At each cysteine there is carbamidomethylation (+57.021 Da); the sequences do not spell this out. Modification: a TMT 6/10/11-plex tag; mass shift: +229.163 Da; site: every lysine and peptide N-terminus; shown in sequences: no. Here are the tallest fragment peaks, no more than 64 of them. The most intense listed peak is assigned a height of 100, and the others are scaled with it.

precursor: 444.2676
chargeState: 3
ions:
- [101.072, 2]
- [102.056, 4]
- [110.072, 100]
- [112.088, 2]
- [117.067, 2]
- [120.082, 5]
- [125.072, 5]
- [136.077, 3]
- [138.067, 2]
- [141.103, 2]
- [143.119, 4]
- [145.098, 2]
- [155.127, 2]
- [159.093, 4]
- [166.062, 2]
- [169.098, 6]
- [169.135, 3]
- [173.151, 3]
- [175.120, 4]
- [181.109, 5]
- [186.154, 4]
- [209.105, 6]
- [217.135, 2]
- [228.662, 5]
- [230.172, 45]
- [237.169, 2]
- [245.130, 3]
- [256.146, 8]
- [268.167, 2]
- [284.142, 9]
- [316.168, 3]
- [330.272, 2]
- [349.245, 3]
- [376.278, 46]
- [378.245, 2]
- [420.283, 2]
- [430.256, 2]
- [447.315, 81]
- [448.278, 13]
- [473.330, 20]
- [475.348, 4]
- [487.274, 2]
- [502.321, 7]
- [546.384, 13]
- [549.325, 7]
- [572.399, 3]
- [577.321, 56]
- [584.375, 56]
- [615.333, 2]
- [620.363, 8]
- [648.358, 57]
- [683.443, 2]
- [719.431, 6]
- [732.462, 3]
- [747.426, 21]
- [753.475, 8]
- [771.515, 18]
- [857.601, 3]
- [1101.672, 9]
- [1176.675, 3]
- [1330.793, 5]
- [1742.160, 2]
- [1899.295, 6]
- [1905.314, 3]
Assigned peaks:
102.056 → imm. E
110.072 → imm. H
120.082 → imm. F
181.109 → int(HA-CO)
209.105 → int(HA)
230.172 → whole tag
349.245 → a1
376.278 → y1
420.283 → a2
447.315 → y2
448.278 → b2
549.325 → a3
577.321 → b3
584.375 → y3
620.363 → a4
648.358 → b4
683.443 → y4
719.431 → a5
747.426 → b5
1330.793 → prec
Peptide call: FAEAVHAK
Reliability: confident
Close rivals: n/a
Modifications: only the fixed ones
Monoisotopic mass: 1329.7811 Da
Bonds covered: 6 of 7
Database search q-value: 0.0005
From protein: Isocitrate lyase (iclB, Q0K9J7)
Location: 293-300
Organism: Cupriavidus necator

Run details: Sample organism: Cupriavidus necator H16. Conditions of this sample: strain: H16; material: cells. Proteolysis was carried out with trypsin. Note that the instrument was Q Exactive. The software merged each recognised isotope cluster into one peak at charge 1.